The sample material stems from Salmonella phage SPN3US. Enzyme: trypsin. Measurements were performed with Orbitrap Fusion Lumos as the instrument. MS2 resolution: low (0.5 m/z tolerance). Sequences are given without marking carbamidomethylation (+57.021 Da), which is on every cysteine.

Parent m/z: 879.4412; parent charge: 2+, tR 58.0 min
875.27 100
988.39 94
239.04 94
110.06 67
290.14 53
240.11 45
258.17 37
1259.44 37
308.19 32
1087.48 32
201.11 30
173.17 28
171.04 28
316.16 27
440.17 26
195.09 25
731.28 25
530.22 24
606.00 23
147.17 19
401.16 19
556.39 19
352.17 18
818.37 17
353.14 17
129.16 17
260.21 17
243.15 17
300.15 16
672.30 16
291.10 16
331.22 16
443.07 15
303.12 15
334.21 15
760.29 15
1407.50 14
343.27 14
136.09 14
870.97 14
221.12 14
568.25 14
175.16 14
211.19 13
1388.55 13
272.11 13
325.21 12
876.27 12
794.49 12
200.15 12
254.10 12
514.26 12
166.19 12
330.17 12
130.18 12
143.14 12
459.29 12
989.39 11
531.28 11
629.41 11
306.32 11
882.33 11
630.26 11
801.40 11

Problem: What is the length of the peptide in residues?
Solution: Residues: 16.

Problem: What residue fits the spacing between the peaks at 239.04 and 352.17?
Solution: gap=113.13; residue=leucine or isoleucine (L/I); residue mass=113.08

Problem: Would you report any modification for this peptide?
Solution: No.

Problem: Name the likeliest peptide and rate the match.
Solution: HTLPDDDYATVAQALK - 99%

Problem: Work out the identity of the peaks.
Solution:
* 129.16 = y(1)-H2O
* 136.09 = imm Y
* 147.17 = y(1)
* 211.19 = a(2)
* 221.12 = b(2)-H2O
* 239.04 = b(2)
* 243.15 = y(2)-NH3
* 260.21 = y(2)
* 331.22 = y(3)
* 334.21 = b(3)-H2O
* 352.17 = b(3)
* 401.16 = y(8)++
* 459.29 = y(4)
* 530.22 = y(5)
* 531.28 = y(5) isotope
* 629.41 = y(6)
* 760.29 = y(14)++
* 794.49 = b(7)
* 801.40 = y(8)
* 1388.55 = y(13)-H2O

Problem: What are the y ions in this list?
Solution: y1, y2, y3, y4, y5, y6, y8 and y14.

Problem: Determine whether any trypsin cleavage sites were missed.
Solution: No.

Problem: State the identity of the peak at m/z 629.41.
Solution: That's y(6) at m/z 629.41, in other words the last 6 residues (VAQALK), charge 1+.